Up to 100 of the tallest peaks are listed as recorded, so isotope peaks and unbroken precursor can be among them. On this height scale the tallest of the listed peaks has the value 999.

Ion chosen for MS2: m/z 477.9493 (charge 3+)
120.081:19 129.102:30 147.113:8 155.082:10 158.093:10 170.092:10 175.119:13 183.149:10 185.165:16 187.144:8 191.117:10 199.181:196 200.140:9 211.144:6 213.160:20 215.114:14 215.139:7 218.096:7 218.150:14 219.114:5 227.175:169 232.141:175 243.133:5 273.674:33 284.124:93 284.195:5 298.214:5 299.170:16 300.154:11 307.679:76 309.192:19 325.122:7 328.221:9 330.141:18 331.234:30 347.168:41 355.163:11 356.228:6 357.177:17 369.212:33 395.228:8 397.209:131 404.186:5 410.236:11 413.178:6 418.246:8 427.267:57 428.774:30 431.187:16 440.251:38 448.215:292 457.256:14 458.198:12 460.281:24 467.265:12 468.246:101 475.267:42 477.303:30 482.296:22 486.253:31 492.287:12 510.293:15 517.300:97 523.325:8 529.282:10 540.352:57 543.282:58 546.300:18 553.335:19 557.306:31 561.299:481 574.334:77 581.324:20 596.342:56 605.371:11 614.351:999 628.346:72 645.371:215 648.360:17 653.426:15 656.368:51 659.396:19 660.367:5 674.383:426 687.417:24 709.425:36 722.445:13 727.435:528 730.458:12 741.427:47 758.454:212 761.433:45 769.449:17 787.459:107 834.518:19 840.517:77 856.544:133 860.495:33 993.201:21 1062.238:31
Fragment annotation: 175.119: y1 +R, 232.141: y2 +G, 347.168: y3 +D, 448.215: y4 +T, 561.299: y5 +L, 674.383: y6 +L, 219.114: b2 +AF, 475.267: b4 +KQ, 574.334: b5 +V, 645.371: b6 +A, 758.454: b7 +I, 158.093: y1-NH3, 215.114: y2-NH3, 330.141: y3-NH3, 431.187: y4-NH3, 656.368: y6-H2O, 457.256: b4-H2O, 557.306: b5-NH3, 628.346: b6-NH3, 741.427: b7-NH3, 427.267: b8-H2O(2+), 191.117: a2, 730.458: a7, 187.144: internal LT-CO, 199.181: internal IL-CO, 215.139: internal LT, 227.175: internal IL, 284.195: internal VAI, 298.214: internal AIL, 299.170: internal QVA, 328.221: internal LLT, 356.228: internal KQV, 120.081: imm(F)
First choice: AFKQVAILLTDGR
Match probability: 99%
Modifications: none
Error: +1.1 ppm
Share of listed intensity explained: 44%
Backbone bonds with an ion: 10 of 12
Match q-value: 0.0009
Protein: Collagen, type XXII, alpha 1 (Col22a1, E9Q7P1)
Taxon: Mus musculus
Measured neutral mass: 1430.826 Da
Order not shown by the fragments: A1-F2, K3-Q4

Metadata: Sample from Mus musculus. The proteins had been digested by trypsin. Instrument used: Q Exactive.